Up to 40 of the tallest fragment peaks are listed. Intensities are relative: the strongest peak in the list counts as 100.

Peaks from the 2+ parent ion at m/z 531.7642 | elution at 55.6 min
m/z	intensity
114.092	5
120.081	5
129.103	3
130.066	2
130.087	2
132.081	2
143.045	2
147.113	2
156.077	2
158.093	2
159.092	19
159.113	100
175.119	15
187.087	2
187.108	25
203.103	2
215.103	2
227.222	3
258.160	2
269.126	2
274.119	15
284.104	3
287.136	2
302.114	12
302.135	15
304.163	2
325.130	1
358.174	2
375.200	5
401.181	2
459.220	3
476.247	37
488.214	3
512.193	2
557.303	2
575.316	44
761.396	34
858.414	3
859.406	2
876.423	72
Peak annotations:
m/z 175.12: y1 +R
m/z 304.16: y2 +E
m/z 375.20: y3 +A
m/z 476.25: y4 +T
m/z 575.32: y5 +V
m/z 761.40: y6 +W
m/z 876.42: y7 +N[+0.9840]
m/z 187.11: b2 +SV
m/z 302.14: b3 +N[+0.9840]
m/z 488.21: b4 +W
m/z 158.09: y1-NH3
m/z 287.14: y2-NH3
m/z 358.17: y3-NH3
m/z 459.22: y4-NH3
m/z 557.30: y5-H2O
m/z 858.41: y7-H2O
m/z 159.11: a2
m/z 215.10: VN[+0.9840] internal
m/z 274.12: N[+0.9840]W-CO internal
m/z 302.11: N[+0.9840]W internal
m/z 401.18: VN[+0.9840]W internal
m/z 159.09: Imm-W
Best match: SVN[+0.9840]WVTAER
How sure: 99%
Could also be: none found
Chemical formula: C46H71N13O16
Theoretical neutral mass: 1061.5142 Da
Intensity explained: 91%
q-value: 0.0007
Measured neutral mass: 1061.514 Da

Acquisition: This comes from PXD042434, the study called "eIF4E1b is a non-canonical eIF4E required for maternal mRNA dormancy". Species: Danio rerio. Digestion: trypsin. Fragmentation by HCD.